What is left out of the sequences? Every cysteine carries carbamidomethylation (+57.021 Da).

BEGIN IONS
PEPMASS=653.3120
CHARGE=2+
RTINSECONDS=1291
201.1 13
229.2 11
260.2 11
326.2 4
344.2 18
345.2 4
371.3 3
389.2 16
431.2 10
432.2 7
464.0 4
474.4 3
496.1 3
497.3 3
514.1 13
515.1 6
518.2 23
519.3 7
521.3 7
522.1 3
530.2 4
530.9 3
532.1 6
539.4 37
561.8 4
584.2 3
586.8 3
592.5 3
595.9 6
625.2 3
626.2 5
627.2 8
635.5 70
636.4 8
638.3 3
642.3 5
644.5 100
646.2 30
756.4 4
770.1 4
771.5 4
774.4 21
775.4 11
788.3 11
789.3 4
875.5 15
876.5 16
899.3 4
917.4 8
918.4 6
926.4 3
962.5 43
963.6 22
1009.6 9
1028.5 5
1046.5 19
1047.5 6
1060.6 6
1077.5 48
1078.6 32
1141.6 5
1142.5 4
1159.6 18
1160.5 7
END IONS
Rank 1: DLDSTQQEELK
Probability correct: 99%
Lower-ranked matches: n/a
Mods: none; Precursor error: -0.1 ppm; Backbone bonds with an ion: 10 of 10; From protein: MarR family transcriptional regulator (B2M23_07605, A0AAC9W2R0); Species: Eubacterium limosum; Neutral mass: 1304.609 Da; Order not fixed by the main ion series: none
Assigned peaks: a2 201.1, b2 229.2, y2 260.2, b3-18 326.2, b3 344.2, y3-18 371.3, y3 389.2, b4 431.2, y4 518.2, y4 13C 519.3, b5 532.1, y9(2+) 539.4, y10(2+) 595.9, b6-18 642.3, parent-18(2+) 644.5, y5 646.2, y6-18 756.4, b7-17 771.5, y6 774.4, y6 13C 775.4, b7 788.3, b7 13C 789.3, y7 875.5, b8-18 899.3, b8 917.4, y8 962.5, y8 13C 963.6, b9-18 1028.5, b9 1046.5, b9 13C 1047.5, y9-17 1060.6, y9 1077.5, y9 13C 1078.6, b10-18 1141.6, b10 1159.6, b10 13C 1160.5

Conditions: The biological material was derived from Eubacterium limosum. Anaerobic cultures harvested at OD600 0.45; cryogrinding, RIPA and urea/thiourea lysis, TCA precipitation, trypsin digestion; 2D LC (high-pH C18, 8 fractions, then low-pH C18) on Orbitrap Fusion with CID/ETD ion-trap MS2. Digestion of the proteins employed trypsin. MS/MS acquired on Orbitrap Fusion. Fragment m/z values are accurate only to about 0.5.